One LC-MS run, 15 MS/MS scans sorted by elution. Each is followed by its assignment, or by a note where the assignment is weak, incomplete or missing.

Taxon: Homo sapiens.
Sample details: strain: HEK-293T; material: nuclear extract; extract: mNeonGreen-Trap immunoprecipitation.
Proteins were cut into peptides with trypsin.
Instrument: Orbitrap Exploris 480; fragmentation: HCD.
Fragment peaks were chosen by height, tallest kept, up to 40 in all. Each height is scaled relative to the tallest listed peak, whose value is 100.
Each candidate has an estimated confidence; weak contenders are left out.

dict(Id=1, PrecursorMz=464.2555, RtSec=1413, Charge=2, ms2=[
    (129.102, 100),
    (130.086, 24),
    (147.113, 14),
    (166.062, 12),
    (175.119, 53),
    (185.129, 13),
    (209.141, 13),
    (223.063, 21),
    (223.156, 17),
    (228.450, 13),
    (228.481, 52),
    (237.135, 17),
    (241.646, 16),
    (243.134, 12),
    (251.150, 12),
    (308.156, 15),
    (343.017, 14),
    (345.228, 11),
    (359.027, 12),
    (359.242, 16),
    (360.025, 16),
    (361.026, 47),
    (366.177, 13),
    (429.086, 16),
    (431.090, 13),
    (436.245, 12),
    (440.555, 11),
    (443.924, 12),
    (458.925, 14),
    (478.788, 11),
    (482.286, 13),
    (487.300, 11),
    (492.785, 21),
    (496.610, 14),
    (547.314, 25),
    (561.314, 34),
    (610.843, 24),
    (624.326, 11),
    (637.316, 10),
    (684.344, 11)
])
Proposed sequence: none found

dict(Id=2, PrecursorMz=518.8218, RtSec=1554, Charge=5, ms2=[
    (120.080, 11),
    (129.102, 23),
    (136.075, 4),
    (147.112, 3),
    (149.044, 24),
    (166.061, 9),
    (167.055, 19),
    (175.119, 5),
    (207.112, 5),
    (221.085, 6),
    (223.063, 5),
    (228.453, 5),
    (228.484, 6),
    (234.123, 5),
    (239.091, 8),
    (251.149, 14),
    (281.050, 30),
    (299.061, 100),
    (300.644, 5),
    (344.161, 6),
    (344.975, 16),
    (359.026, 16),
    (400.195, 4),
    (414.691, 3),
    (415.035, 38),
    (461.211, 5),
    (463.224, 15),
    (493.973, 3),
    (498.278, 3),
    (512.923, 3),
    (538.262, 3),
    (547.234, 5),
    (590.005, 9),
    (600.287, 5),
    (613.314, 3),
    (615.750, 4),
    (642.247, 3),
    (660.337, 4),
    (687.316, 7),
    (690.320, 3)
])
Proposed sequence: no confident match

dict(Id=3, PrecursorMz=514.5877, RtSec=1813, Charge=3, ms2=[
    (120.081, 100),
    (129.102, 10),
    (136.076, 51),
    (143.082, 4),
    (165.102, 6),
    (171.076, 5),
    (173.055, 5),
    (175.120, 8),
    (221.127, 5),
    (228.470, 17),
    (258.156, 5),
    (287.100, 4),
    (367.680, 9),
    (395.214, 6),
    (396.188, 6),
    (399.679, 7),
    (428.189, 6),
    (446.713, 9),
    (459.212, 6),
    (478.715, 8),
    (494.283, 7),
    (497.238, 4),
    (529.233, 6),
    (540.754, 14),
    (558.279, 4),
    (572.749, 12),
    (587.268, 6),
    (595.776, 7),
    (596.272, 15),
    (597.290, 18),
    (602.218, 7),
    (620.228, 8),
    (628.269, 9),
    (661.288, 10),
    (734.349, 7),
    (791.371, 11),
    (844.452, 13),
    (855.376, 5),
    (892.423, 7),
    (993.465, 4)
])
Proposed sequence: no peptide assigned

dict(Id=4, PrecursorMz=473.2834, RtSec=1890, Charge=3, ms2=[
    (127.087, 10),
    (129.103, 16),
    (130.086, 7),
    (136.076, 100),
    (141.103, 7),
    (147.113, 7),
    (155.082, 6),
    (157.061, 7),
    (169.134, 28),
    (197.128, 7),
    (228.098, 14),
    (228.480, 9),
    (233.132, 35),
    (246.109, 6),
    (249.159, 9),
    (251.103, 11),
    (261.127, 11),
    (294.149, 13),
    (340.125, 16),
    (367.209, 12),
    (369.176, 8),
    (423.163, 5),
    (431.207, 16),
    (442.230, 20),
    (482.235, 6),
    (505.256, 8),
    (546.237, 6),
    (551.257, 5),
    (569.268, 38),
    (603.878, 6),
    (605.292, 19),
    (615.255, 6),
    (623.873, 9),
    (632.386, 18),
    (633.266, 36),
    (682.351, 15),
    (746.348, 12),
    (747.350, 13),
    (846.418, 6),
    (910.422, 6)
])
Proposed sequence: GPGPLTLTRPRPR 60%
Fragment assignments: 127.087 (a2), 155.082 (b2), 603.878 (y10²⁺), 623.873 (y11-NH3²⁺), 632.386 (y11²⁺)
Probably mixed in: M(+15.99)LSSAYISDHM(+15.99)K, 3+, precursor 472.22. Ions: 147.113 (y1), 261.127 (b2), 294.149 (y2), 431.207 (y3), 546.237 (y4), 633.266 (y5), 746.348 (y6)

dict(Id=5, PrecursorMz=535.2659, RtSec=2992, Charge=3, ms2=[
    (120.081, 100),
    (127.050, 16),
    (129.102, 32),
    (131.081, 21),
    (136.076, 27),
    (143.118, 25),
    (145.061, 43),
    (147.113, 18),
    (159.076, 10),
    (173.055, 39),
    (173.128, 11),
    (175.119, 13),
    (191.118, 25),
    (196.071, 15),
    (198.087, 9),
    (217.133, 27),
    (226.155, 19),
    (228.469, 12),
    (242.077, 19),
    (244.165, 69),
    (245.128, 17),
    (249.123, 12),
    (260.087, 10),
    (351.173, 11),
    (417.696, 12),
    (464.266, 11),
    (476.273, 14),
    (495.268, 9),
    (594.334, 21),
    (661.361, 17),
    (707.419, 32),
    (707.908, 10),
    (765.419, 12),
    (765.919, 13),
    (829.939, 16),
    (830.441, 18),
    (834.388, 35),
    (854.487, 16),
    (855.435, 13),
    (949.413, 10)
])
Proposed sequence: AVQGVTVDPYFHDR 60%
Fragment assignments: 120.081 (immonium F), 136.076 (immonium Y), 143.118 (a2), 175.119 (y1), 417.696 (y6²⁺), 834.388 (y6), 949.413 (y7)
Probably mixed in: DGSAFEDGLRHPFIVNHPK, 4+, precursor 534.77. Ions: 147.113 (y1), 173.055 (b2), 244.165 (y2), 260.087 (b3), 495.268 (y4), 594.334 (y5), 707.419 (y6), 854.487 (y7)

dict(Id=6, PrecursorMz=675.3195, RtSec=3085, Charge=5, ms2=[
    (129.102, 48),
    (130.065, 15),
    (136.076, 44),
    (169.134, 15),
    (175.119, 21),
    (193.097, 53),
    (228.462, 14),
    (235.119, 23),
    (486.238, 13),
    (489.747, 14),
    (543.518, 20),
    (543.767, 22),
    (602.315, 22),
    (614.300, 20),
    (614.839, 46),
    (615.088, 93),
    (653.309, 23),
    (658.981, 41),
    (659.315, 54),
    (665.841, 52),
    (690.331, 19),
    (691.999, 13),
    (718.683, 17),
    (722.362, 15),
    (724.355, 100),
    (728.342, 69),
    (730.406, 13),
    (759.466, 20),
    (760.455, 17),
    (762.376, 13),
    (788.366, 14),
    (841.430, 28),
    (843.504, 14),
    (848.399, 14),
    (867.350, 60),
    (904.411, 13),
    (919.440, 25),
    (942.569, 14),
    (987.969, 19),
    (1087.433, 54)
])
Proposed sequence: GYPHLCSICDLPVHSNKEWSQHINGASHSR 90%
Modified residues: none; Molecular formula: C145H218N46O44S2; Explained intensity: 44%; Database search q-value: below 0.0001
Fragment assignments: 136.076 (immonium Y), 175.119 (y1), 193.097 (a2), 486.238 (y4), 489.747 (y9²⁺), 614.300 (y6), 658.981 (y17³⁺), 659.315 (y17³⁺+i), 690.331 (y12²⁺), 691.999 (y18³⁺), 724.355 (y19³⁺), 728.342 (y7), 841.430 (y8), 919.440 (y16²⁺), 987.969 (y17²⁺)

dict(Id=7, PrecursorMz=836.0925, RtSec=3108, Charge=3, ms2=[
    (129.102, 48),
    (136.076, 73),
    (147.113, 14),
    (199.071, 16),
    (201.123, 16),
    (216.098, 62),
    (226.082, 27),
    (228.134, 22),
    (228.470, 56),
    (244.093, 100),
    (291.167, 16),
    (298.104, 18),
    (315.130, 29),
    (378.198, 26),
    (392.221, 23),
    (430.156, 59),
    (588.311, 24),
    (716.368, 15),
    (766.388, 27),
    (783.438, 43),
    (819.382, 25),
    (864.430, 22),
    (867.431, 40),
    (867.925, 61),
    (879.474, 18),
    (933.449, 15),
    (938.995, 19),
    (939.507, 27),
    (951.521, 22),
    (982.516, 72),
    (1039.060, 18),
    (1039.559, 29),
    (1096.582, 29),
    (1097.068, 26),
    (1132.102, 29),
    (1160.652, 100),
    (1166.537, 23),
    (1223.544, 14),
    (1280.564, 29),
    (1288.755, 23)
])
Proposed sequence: NEADISSSANTQKPALLSSTLSSGK 99%
Modified residues: none; Molecular formula: C103H176N30O42; Explained intensity: 57%; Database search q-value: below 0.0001
Fragment assignments: 129.102 (y1-H2O), 147.113 (y1), 201.123 (internal IS), 216.098 (a2), 226.082 (b2-H2O), 244.093 (b2), 291.167 (y3), 298.104 (b3-NH3), 315.130 (b3), 378.198 (y4), 430.156 (b4), 766.388 (y8), 879.474 (y9), 938.995 (y19²⁺), 982.516 (y20²⁺), 1039.060 (y21²⁺), 1039.559 (y21²⁺+i), 1096.582 (y22²⁺), 1132.102 (y23²⁺), 1160.652 (y12), 1288.755 (y13)

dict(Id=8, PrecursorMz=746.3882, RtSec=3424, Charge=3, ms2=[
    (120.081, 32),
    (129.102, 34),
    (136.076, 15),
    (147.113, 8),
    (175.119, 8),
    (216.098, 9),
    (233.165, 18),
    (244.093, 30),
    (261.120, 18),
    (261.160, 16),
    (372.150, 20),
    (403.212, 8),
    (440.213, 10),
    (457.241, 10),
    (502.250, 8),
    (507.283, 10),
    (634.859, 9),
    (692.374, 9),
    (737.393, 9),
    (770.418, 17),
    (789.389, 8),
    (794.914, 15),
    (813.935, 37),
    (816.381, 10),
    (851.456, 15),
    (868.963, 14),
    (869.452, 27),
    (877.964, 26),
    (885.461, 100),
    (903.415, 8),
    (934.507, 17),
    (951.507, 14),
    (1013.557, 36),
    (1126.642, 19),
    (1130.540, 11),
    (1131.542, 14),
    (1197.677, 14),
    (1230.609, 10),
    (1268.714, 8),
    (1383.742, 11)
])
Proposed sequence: MGFSLLTSLAQHHSSHSGLVK 60%
Fragment assignments: 120.081 (immonium F), 129.102 (y1-H2O), 147.113 (y1), 794.914 (y15²⁺), 851.456 (y16²⁺), 951.507 (y9)

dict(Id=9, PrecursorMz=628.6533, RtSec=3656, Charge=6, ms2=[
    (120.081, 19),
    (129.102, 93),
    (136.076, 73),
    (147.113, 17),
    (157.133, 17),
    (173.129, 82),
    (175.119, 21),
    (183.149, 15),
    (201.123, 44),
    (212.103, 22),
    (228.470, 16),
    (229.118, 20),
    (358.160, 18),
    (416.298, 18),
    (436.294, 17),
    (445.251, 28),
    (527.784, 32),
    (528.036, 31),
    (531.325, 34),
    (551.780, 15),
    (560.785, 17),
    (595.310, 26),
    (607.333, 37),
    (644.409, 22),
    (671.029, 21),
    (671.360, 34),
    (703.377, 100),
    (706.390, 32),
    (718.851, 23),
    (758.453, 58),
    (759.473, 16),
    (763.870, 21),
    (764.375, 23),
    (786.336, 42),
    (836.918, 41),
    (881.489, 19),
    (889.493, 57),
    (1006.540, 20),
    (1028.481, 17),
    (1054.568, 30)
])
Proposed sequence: ACALSIEESCRPGDKVPPIKPNAGEESVMNLDKLR 90%
Modified residues: none; Molecular formula: C159H268N46O53S3; Explained intensity: 37%; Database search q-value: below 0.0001
Fragment assignments: 175.119 (y1), 416.298 (y3), 436.294 (internal PPIK), 445.251 (y7²⁺), 531.325 (y4), 644.409 (y5), 671.029 (y18³⁺), 671.360 (y18³⁺+i), 703.377 (y19³⁺), 758.453 (y6), 836.918 (y15²⁺), 889.493 (y7), 1054.568 (y19²⁺)

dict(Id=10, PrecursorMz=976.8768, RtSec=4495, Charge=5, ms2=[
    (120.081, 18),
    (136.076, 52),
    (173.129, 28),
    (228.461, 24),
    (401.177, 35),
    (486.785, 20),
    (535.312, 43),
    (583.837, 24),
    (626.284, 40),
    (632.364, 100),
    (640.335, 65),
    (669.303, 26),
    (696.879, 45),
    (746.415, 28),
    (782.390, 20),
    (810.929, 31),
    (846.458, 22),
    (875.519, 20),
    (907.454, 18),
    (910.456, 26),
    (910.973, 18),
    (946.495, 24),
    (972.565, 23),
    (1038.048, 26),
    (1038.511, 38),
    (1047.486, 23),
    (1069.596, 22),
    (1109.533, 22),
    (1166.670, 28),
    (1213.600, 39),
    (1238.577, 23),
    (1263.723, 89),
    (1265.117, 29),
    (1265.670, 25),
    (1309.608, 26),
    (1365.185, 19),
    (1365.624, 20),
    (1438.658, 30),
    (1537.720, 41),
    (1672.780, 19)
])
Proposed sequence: none found

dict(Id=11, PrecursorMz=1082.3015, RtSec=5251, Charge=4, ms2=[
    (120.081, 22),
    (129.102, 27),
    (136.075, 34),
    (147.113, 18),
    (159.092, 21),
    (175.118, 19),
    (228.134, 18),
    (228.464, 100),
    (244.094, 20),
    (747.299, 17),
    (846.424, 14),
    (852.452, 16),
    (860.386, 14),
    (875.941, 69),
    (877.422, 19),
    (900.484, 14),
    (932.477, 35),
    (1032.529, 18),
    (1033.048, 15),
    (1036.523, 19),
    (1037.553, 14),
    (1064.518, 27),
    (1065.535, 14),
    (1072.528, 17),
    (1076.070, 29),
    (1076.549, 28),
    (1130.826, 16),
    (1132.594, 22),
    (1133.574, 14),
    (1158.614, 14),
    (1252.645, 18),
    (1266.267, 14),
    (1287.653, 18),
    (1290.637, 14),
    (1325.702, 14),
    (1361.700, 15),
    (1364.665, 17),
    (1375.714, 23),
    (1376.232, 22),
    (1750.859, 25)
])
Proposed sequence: unidentified

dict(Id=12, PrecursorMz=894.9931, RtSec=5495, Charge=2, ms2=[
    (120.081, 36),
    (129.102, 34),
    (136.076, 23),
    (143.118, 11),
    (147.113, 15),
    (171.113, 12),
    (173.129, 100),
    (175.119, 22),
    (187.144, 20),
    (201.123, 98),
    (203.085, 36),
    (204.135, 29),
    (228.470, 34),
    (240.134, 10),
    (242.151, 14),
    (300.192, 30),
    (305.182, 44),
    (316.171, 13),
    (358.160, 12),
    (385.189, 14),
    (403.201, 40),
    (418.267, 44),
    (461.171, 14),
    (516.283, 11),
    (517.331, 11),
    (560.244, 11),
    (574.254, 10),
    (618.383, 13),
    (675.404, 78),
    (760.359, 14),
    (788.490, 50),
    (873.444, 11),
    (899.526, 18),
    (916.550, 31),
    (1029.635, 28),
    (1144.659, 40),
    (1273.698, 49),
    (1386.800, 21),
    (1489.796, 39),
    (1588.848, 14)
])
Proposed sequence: SIVCLEDLQIGTVLTGK 99%
Modified residues: none; Molecular formula: C78H137N19O26S; Explained intensity: 83%; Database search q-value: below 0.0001
Fragment assignments: 129.102 (y1-H2O), 143.118 (internal IG-CO), 147.113 (y1), 171.113 (internal IG), 173.129 (a2), 201.123 (b2), 203.085 (internal VC), 204.135 (y2), 242.151 (internal LQ), 300.192 (b3), 305.182 (y3), 316.171 (internal IVC), 358.160 (internal LED), 385.189 (b4-H2O), 403.201 (b4), 418.267 (y4), 461.171 (internal CLED), 516.283 (b5), 517.331 (y5), 618.383 (y6), 675.404 (y7), 760.359 (b7), 788.490 (y8), 873.444 (b8), 899.526 (y9-NH3), 916.550 (y9), 1029.635 (y10), 1144.659 (y11), 1273.698 (y12), 1489.796 (y14)

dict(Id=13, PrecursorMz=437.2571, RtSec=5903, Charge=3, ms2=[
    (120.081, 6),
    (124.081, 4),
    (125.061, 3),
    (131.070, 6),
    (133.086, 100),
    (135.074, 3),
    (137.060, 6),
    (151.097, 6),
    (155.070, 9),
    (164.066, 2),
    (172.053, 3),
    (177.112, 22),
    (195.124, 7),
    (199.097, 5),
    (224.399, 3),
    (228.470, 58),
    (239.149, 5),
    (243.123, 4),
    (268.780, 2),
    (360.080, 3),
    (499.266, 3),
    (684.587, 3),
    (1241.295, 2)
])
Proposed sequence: unassigned

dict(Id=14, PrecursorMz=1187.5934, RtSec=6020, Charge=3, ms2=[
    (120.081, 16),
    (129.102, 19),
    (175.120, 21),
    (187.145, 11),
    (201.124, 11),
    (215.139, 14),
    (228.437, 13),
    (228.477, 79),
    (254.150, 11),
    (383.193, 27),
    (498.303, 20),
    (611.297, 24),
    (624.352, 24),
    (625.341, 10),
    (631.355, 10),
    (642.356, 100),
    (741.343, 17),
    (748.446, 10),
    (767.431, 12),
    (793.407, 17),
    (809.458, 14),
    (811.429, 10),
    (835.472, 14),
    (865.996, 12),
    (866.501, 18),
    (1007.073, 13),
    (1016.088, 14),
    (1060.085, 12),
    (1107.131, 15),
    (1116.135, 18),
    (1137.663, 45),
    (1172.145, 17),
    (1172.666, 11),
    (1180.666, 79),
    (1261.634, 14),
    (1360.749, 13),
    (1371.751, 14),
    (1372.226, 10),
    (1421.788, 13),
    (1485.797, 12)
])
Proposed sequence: no peptide assigned

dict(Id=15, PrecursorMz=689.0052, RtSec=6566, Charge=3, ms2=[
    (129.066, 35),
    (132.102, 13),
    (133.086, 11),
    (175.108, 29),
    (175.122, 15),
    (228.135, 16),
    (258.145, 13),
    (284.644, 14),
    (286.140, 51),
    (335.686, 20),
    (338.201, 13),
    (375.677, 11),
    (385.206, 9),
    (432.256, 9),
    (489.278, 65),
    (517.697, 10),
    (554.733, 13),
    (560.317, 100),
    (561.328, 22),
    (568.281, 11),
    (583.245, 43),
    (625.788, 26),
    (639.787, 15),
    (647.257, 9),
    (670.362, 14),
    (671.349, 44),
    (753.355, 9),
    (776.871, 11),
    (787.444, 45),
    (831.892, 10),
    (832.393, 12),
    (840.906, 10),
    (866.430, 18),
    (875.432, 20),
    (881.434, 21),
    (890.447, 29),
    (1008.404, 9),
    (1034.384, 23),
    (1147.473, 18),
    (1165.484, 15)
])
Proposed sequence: unknown